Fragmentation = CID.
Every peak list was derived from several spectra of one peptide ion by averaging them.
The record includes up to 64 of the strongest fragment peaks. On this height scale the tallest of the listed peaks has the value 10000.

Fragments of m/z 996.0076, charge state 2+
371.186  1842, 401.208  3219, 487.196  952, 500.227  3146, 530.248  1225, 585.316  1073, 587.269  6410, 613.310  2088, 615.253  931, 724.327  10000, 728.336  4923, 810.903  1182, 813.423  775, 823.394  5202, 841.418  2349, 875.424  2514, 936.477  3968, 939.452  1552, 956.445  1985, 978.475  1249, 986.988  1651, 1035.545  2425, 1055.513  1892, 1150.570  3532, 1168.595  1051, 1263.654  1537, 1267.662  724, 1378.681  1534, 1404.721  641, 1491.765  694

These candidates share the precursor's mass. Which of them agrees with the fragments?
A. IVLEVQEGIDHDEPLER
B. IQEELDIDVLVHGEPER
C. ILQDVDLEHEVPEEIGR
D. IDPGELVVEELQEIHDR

B, peptide IQEELDIDVLVHGEPER.

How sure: 0.99
Fragment matches:
371.186  b3
401.208  y3
487.196  internal EELD
500.227  b4
530.248  y4
585.316  a5
587.269  y5
613.310  b5
724.327  y6
728.336  b6
810.903  y14 2+
813.423  a7
823.394  y7
841.418  b7
875.424  y15 2+
936.477  y8
939.452  y16 2+
956.445  b8
986.988  precursor-H2O 2+
1035.545  y9
1055.513  b9
1150.570  y10
1168.595  b10
1263.654  y11
1267.662  b11
1378.681  y12
1404.721  b12
1491.765  y13